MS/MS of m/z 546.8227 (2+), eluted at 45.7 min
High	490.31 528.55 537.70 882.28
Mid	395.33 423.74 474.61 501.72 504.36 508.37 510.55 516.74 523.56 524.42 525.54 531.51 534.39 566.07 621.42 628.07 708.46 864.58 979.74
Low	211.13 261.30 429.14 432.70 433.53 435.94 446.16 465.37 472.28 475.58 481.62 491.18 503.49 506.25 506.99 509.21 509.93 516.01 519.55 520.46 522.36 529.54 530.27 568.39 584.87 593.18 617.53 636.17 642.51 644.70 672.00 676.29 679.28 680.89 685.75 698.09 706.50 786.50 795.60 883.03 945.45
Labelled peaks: y(3) +VDR[Label:13C(6)] = 395.33, y(4) +L = 508.37, y(5) +L = 621.42, y(6) +S = 708.46, y(7) +S = 795.60, y(8) +S = 882.28, y(9) +P = 979.74, y(9)(2+) = 490.31, b(2) +LP = 211.13, b(5) +SSS = 472.28, y(8)-H2O = 864.58, precursor-H2O(2+) = 537.70, y(4) iso1 = 509.21
Top hit: LPSSSLLVDR[Label:13C(6)], confident
Chemical formula: C41[13C]6H83N13O16 | Error: +2.4 ppm | Intensity explained: 41% | Bond coverage: 7 of 9 | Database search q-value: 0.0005 | Protein match: Starch-binding domain-containing protein 1 (Stbd1, Q8C7E7) | Observed mass: 1091.631 Da | Stretches of unproven order: V8-R10

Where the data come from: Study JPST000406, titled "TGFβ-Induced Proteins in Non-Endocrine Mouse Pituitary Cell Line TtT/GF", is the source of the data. Sample organism: Mus musculus. Experimental condition: strain: TtT/GF; material: cultured cells; silac mix: vehicle (light) and TGFβ (heavy); fraction: fraction 12. Enzyme: trypsin. Data acquired on LTQ Orbitrap. Expect fragment mass errors of up to 0.5 m/z.